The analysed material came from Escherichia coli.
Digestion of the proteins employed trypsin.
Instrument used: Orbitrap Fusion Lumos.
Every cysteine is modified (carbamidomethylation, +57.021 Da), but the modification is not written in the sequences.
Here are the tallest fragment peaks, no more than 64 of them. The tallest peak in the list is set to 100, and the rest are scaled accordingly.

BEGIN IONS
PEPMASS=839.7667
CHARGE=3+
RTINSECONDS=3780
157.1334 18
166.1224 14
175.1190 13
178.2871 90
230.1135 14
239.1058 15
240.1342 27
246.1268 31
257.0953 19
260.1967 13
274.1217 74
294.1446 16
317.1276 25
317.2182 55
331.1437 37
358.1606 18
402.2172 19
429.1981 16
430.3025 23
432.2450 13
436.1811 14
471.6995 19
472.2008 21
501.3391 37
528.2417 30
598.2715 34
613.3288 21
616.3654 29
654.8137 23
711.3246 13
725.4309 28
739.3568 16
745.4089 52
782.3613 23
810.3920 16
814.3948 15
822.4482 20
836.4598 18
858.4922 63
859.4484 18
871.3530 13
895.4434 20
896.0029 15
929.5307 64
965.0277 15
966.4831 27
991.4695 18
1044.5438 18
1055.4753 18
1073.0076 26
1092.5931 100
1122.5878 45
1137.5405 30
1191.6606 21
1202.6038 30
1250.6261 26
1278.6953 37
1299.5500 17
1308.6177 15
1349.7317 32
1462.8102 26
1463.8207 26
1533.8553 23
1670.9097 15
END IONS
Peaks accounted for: 260.1967 is y2, 317.2182 is y3, 430.3025 is y4, 501.3391 is y5, 616.3654 is y6, 745.4089 is y7, 858.4922 is y8, 929.5307 is y9, 1092.5931 is y10, 1191.6606 is y11, 1278.6953 is y12, 1349.7317 is y13, 1462.8102 is y14, 1533.8553 is y15, 1670.9097 is y16, 1044.5438 is y20++, 1122.5878 is y22++, 1202.6038 is y23++, 274.1217 is b2, 331.1437 is b3, 1055.4753 is b10, 528.2417 is b10++, 1308.6177 is b13-H2O, 654.8137 is b13-H2O++, 246.1268 is a2, 317.1276 is CGV internal, 358.1606 is IED internal, 429.1981 is AIED internal, 1463.8207 is y14 iso1
Proposed sequence: ICGVCTGVHALASVYAIEDAIGIK
ID confidence: 99%
Elemental formula: C110H181N29O34S2
Theoretical neutral mass: 2516.2767 Da
Explained intensity: 57%
Precursor neutral mass: 2516.278 Da
Residues the ladder does not order: C5-V8, I23-K24